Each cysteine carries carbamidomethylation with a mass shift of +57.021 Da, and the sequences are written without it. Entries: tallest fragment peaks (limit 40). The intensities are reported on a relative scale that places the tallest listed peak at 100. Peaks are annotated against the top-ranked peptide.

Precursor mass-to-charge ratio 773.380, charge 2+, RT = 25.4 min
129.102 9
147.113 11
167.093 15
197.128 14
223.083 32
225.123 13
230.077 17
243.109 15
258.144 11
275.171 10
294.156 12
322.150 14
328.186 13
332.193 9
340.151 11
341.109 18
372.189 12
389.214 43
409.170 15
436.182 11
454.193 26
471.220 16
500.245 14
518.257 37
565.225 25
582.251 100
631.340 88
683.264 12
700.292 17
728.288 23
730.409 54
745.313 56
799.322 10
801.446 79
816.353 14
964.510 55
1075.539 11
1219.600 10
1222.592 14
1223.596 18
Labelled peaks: 147.113 is y1; 275.171 is y2; 389.214 is y3; 518.257 is y4; 631.340 is y5; 730.409 is y6; 801.446 is y7; 964.510 is y8; 225.123 is b2; 340.151 is b3; 454.193 is b4; 582.251 is b5; 745.313 is b6; 816.353 is b7; 129.102 is y1-H2O; 258.144 is y2-NH3; 372.189 is y3-NH3; 500.245 is y4-H2O; 1075.539 is y9-NH3; 436.182 is b4-H2O; 565.225 is b5-NH3; 728.288 is b6-NH3; 799.322 is b7-NH3; 197.128 is a2; 230.077 is int DN; 243.109 is int NQ; 471.220 is int LDNQ
Potential peptides:
  (pyro)-QLDNQYAVLENQK (prob. 0.99)
Modifications: cyclisation to pyroglutamate on the N-terminus
Elemental formula: C67H104N18O24
Theoretical neutral mass: 1544.7471 Da
Matched intensity: 80%
Species: Homo sapiens
Neutral mass: 1544.745 Da
Stretches of unproven order: Q1-L2

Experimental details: Sample origin: Homo sapiens. Sample details: run type: fraction series; strain: Hep3B; material: cells; health: hepatocellular carcinoma; method: Q Exactive, data-dependent LC-MS/MS; fraction: fraction 23. Tandem mass spectra were obtained by HCD.